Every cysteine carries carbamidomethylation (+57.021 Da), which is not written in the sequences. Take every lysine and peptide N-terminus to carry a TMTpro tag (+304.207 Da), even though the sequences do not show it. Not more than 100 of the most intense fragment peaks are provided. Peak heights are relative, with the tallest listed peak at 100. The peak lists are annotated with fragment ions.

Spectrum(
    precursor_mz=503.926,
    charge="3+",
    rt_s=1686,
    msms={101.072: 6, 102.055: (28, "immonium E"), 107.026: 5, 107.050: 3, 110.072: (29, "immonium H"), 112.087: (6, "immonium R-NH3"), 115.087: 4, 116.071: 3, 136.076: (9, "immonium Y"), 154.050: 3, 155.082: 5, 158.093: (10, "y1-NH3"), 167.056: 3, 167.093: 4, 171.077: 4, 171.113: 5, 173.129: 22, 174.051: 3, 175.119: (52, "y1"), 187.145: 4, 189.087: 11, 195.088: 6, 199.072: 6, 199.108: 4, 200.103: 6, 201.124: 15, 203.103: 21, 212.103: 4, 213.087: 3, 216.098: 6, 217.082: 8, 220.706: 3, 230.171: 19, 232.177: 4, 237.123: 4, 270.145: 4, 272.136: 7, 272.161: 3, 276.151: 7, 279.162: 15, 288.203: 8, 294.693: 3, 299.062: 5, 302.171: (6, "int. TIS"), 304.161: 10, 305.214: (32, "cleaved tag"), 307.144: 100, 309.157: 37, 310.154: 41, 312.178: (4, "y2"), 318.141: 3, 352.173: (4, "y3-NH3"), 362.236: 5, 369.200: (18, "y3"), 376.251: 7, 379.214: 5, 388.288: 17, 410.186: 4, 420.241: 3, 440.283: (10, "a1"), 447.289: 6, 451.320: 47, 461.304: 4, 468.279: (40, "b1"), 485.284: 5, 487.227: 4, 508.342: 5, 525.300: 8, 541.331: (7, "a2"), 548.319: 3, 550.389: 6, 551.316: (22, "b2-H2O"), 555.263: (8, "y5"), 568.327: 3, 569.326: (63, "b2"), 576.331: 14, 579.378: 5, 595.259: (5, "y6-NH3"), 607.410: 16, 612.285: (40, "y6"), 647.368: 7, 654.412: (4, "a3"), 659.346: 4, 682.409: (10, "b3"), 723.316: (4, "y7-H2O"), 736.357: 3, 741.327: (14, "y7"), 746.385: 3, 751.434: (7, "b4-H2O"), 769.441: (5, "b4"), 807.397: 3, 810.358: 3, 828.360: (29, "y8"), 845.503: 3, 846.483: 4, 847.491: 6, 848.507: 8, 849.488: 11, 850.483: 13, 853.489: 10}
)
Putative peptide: YTISEGGEGHR, 99%
Mods: only the fixed ones
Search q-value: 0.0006
Protein: Small ribosomal subunit protein RACK1z (RACK1A, O24456)
Protein positions: 140-150
Order not fixed by the main ion series: G7-E8

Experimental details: The sample under study is from Arabidopsis thaliana. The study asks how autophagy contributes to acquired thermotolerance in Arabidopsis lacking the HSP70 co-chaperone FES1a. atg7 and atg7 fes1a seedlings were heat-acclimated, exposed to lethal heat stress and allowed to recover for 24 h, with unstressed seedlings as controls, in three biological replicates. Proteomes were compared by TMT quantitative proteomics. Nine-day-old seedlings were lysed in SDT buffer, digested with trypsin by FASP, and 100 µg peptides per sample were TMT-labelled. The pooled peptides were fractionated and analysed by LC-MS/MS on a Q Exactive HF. Sample details: material: seedlings; medium: MS solid medium. Protease: trypsin. Tandem mass spectra were obtained on Q Exactive HF by means of HCD fragmentation.